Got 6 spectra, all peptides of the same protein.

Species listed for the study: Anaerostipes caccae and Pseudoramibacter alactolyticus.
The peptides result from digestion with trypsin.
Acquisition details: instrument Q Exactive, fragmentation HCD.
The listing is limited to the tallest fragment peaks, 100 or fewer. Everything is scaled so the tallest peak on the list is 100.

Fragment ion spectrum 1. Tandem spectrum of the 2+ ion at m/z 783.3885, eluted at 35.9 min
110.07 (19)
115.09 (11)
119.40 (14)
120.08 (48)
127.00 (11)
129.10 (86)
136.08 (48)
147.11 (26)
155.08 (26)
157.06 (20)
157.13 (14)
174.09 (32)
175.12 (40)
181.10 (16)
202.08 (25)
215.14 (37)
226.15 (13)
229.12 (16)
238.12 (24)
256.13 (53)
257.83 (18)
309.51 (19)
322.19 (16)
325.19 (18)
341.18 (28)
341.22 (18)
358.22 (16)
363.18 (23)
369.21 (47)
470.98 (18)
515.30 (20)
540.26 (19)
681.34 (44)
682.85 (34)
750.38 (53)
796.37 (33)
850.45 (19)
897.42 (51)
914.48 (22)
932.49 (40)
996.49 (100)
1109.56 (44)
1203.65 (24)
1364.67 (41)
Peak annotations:
m/z 175.12: y1
m/z 681.34: y5
m/z 796.37: y6
m/z 897.42: y7
m/z 996.49: y8
m/z 1109.56: y9
m/z 1364.67: y12
m/z 682.85: y12^2
m/z 202.08: b2
m/z 932.49: y8-CH4SO
m/z 174.09: a2
m/z 238.12: internal-PGT-H2O
m/z 256.13: internal-PGT
m/z 369.21: internal-PGTI
m/z 136.08: imm Y
Best match: NSPGTIVTDM[Oxidation]PVYR (99%)

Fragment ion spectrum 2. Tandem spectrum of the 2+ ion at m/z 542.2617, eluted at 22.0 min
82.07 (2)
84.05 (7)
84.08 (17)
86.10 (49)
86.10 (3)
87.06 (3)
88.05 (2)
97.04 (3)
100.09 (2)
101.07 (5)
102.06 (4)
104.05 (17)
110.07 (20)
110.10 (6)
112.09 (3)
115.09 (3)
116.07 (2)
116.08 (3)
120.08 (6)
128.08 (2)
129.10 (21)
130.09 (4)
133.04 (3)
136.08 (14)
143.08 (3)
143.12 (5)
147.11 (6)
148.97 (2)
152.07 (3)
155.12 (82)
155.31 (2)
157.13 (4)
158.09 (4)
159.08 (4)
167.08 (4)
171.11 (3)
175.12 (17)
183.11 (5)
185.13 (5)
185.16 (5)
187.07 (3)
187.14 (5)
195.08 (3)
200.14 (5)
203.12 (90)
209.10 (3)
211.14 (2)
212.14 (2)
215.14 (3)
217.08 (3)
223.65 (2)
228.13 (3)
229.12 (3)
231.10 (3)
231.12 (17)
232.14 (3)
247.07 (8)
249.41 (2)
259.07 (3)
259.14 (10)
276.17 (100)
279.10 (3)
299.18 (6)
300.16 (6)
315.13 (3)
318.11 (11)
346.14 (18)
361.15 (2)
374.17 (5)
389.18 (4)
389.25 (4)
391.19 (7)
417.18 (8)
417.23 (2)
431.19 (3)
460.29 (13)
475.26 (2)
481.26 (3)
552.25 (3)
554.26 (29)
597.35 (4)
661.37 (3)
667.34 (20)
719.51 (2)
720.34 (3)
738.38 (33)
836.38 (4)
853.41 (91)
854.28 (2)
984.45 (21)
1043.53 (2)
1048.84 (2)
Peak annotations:
m/z 175.12: y1
m/z 276.17: y2
m/z 391.19: y3
m/z 554.26: y4
m/z 667.34: y5
m/z 738.38: y6
m/z 853.41: y7
m/z 984.45: y8
m/z 231.12: b2
m/z 346.14: b3
m/z 417.18: b4
m/z 158.09: y1-NH3
m/z 259.14: y2-NH3
m/z 374.17: y3-NH3
m/z 836.38: y7-NH3
m/z 203.12: a2
m/z 389.18: a4
m/z 157.13: internal-AI-CO
m/z 159.08: internal-DA-CO
m/z 185.13: internal-AI
m/z 187.07: internal-DA
m/z 217.08: internal-DT
m/z 247.07: internal-MD
m/z 279.10: internal-YD
m/z 300.16: internal-DAI
m/z 318.11: internal-MDA
m/z 86.10: imm L/I
m/z 104.05: imm M
m/z 112.09: imm R-NH3
m/z 136.08: imm Y
Best match: VMDAIYDTR (99%)

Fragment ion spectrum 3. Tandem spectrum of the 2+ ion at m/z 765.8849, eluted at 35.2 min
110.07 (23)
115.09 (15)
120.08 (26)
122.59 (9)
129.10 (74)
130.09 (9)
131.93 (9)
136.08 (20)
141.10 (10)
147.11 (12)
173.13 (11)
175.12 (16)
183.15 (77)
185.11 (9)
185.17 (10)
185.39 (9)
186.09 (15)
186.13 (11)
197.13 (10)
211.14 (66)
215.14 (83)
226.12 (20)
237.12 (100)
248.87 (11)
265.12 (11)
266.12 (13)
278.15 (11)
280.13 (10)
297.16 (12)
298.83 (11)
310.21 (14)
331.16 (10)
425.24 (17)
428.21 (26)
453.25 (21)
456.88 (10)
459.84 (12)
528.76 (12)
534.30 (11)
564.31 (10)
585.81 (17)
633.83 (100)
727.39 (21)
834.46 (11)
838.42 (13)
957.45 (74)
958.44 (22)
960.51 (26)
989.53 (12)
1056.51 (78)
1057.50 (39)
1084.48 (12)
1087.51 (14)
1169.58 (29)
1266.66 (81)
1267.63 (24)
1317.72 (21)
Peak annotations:
m/z 175.12: y1
m/z 727.39: y5
m/z 957.45: y7
m/z 1056.51: y8
m/z 528.76: y8^2
m/z 1266.66: y10
m/z 633.83: y10^2
m/z 265.12: b2
m/z 237.12: a2
m/z 120.08: imm F
m/z 136.08: imm Y
Best match: TYPLVDDYNKFR (99%)

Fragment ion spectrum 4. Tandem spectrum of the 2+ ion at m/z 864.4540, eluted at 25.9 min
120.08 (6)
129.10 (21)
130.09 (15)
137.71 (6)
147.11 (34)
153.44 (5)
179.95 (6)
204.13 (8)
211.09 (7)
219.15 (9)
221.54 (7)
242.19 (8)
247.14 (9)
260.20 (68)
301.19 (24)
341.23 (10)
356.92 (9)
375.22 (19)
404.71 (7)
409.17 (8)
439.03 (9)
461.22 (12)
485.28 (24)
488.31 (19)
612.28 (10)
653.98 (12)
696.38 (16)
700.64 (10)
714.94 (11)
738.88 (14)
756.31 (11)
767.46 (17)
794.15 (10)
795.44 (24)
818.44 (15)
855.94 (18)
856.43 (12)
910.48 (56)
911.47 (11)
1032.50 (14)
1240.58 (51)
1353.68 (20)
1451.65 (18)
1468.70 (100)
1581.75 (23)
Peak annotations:
m/z 147.11: y1
m/z 260.20: y2
m/z 375.22: y3
m/z 488.31: y4
m/z 818.44: y7
m/z 1032.50: y9
m/z 341.23: b3
m/z 485.28: b5
m/z 696.38: b7
m/z 795.44: b8
m/z 910.48: b9
m/z 1240.58: b12
m/z 1353.68: b13
m/z 1468.70: b14
m/z 129.10: y1-H2O
m/z 130.09: y1-NH3
m/z 242.19: y2-H2O
m/z 612.28: b12-NH3^2
m/z 855.94: prec-NH3^2
Best match: RIAGSPNVDTNDLDLK (99%)

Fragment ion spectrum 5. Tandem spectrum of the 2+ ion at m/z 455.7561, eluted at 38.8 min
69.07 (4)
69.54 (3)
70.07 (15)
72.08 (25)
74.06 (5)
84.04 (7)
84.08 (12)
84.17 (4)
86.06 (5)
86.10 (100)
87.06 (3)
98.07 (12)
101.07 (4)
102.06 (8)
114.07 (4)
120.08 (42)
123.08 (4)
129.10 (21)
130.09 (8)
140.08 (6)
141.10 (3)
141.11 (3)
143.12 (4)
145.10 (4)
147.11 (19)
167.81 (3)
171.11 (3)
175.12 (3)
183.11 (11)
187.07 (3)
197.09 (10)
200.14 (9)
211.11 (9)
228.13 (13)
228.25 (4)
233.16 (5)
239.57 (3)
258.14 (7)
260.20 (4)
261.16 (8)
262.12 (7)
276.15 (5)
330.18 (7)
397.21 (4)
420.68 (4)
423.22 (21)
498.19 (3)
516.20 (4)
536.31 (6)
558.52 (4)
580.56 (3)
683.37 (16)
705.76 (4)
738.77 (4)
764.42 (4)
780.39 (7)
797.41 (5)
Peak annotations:
m/z 147.11: y1
m/z 276.15: y2
m/z 423.22: y3
m/z 536.31: y4
m/z 683.37: y5
m/z 797.41: y6
m/z 228.13: b2
m/z 129.10: y1-H2O
m/z 130.09: y1-NH3
m/z 258.14: y2-H2O
m/z 780.39: y6-NH3
m/z 211.11: b2-NH3
m/z 200.14: a2
m/z 233.16: internal-FI-CO
m/z 261.16: internal-FI
m/z 262.12: internal-NF
m/z 84.04: imm E-H2O
m/z 84.08: imm K-NH3
m/z 86.10: imm L/I
m/z 87.06: imm N
m/z 102.06: imm E
m/z 120.08: imm F
Best match: LNFIFEK (99%)

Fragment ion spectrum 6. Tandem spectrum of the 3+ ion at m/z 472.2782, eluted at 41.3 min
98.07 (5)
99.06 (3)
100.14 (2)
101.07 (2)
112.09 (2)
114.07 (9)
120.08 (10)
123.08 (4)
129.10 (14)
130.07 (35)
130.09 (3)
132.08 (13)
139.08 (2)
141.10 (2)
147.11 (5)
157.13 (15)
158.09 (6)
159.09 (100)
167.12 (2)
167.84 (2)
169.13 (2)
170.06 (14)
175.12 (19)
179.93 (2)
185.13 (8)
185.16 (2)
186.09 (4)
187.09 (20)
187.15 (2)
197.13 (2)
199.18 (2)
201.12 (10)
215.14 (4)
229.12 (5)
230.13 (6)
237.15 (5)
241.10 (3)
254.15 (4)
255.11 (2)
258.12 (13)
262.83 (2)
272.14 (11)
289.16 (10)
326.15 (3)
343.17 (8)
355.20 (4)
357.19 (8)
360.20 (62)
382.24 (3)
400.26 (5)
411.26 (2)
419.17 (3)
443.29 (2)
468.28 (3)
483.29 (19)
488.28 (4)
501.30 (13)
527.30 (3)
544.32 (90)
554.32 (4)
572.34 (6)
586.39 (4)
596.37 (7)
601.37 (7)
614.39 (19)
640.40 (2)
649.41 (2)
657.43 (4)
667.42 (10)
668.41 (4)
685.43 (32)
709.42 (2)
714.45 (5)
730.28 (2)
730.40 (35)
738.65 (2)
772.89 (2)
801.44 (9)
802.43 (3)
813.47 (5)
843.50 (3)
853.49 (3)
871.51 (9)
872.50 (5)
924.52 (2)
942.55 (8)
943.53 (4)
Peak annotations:
m/z 175.12: y1
m/z 289.16: y2
m/z 360.20: y3
m/z 237.15: y4^2
m/z 544.32: y5
m/z 730.40: y6
m/z 801.44: y7
m/z 400.26: b4
m/z 501.30: b5
m/z 614.39: b6
m/z 685.43: b7
m/z 871.51: b8
m/z 942.55: b9
m/z 158.09: y1-NH3
m/z 272.14: y2-NH3
m/z 343.17: y3-NH3
m/z 527.30: y5-NH3
m/z 357.19: y6-NH3^2
m/z 382.24: b4-H2O
m/z 483.29: b5-H2O
m/z 596.37: b6-H2O
m/z 667.42: b7-H2O
m/z 853.49: b8-H2O
m/z 924.52: b9-H2O
m/z 586.39: a6
m/z 657.43: a7
m/z 157.13: internal-IA-CO
m/z 185.13: internal-IA
m/z 186.09: internal-AN
m/z 187.15: internal-TL-CO
m/z 197.13: internal-TL-H2O
m/z 215.14: internal-TL
m/z 230.13: internal-AW-CO
m/z 258.12: internal-AW
m/z 112.09: imm R-NH3
m/z 159.09: imm W
Best match: KGTLTIAWAIANR (99%)

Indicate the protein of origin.
phosphoenolpyruvate carboxykinase (ATP) (ANACAC_02536, B0MFK0, Anaerostipes caccae).

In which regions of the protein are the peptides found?
NSPGTIVTDMPVYR (50-63), RIAGSPNVDTNDLDLK (92-107), VMDAIYDTR (108-116), KGTLTIAWAIANR (219-231), TYPLVDDYNKFR (428-439), LNFIFEK (519-525).

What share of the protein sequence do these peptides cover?
71 of 555 amino acid residues (13%).